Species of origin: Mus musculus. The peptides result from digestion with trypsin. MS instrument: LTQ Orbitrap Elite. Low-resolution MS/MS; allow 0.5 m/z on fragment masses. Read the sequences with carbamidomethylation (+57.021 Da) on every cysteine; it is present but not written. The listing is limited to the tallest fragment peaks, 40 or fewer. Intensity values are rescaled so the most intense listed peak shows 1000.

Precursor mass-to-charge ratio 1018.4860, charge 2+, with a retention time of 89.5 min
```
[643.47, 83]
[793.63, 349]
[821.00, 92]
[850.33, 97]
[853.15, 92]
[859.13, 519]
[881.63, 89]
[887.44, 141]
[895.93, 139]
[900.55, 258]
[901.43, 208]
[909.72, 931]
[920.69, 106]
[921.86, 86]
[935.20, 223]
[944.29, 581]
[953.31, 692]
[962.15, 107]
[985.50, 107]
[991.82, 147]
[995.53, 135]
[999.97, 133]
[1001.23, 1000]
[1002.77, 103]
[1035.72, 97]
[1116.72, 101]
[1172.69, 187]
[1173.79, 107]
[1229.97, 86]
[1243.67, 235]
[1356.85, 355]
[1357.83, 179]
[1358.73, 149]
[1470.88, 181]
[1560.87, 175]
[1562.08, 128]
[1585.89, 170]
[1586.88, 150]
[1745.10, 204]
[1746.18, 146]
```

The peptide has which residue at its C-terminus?
Leucine or isoleucine (L/I)

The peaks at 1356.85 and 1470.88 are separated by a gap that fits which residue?
Here the gap is 114.03, a match for asparagine (N) with its residue mass of 114.04.

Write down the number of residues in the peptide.
Residue count: 18.

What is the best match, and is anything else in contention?
- YKAISDELDHALNDMTSI (99%)

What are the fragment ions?
793.63,y7 or b14^2
859.13,b15^2
909.72,b16^2
920.69,b8
953.31,b17^2
1035.72,b9
1116.72,y10
1172.69,b10
1173.79,b10+i
1243.67,b11
1356.85,b12
1357.83,b12+i
1358.73,y12
1470.88,b13
1560.87,y14
1585.89,b14
1586.88,b14+i